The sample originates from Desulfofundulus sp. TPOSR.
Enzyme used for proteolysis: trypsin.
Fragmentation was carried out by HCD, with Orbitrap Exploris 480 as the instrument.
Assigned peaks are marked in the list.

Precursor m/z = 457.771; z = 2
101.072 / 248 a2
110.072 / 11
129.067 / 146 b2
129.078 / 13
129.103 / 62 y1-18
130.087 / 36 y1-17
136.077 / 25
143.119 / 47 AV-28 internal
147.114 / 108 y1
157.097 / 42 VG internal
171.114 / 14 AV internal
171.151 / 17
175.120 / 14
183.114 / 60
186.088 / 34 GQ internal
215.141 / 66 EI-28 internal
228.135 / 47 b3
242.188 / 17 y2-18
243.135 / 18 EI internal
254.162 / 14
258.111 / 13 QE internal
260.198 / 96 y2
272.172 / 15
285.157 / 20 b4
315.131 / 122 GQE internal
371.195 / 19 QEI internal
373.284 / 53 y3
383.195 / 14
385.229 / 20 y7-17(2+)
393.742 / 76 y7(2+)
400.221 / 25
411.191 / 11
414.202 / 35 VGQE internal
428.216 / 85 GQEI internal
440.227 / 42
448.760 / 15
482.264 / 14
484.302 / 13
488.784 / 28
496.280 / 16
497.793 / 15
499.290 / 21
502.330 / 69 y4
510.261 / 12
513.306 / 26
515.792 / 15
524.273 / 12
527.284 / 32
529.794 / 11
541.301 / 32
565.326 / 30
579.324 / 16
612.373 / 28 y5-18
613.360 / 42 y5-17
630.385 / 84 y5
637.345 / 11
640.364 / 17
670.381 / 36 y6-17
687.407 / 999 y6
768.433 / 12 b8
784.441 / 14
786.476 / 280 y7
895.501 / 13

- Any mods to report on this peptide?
  No, nothing to report.

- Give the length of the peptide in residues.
  It has 9 residues.

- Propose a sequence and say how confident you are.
  GAVGQEILK
How sure: confident, 99%

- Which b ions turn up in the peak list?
  b2, b3, b4 and b8.

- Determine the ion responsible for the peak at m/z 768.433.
  Ion b8 is the peak at m/z 768.433: the first 8 residues (GAVGQEIL), charge 1+.

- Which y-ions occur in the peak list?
  y1, y2, y3, y4, y5, y6 and y7.